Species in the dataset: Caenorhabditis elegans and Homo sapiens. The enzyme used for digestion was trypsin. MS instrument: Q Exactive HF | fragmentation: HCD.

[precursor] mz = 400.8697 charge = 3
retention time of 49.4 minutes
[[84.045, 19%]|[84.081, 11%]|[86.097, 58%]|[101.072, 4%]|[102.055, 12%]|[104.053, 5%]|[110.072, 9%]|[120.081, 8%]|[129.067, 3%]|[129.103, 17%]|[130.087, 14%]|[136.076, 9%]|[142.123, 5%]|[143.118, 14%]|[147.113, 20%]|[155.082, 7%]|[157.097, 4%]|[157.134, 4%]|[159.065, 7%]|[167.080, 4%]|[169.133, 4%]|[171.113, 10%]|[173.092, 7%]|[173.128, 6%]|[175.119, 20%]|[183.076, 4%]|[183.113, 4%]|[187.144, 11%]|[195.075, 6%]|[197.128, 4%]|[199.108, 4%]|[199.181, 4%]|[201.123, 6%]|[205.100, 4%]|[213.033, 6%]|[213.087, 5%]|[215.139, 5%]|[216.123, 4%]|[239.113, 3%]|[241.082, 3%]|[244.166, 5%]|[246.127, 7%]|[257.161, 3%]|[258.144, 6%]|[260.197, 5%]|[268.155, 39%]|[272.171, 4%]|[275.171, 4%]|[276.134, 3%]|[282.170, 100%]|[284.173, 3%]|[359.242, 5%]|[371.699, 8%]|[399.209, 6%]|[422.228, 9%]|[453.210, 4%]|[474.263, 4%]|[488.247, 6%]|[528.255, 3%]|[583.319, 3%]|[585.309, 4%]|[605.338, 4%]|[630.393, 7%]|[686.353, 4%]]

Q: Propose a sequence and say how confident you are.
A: EEVTHDVMIK
Confidence in the match: secure, 99%
Other candidates: none close

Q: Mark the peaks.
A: {"84.045": "immonium E-H2O", "84.081": "immonium K-NH3", "86.097": "immonium L/I", "102.055": "a1+", "104.053": "immonium M", "110.072": "immonium H", "129.103": "y1-H2O+", "130.087": "y1-NH3+", "147.113": "y1+", "241.082": "b2-H2O+", "260.197": "y2+", "371.699": "y6++", "422.228": "y7++", "453.210": "internal VTHD", "605.338": "y5+"}

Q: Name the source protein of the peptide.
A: Eukaryotic translation initiation factor 3 subunit C (eif-3.C, O02328, Caenorhabditis elegans), residues 297 to 306.

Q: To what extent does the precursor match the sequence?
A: The computed m/z is 400.8692; the error is therefore +1.4 ppm.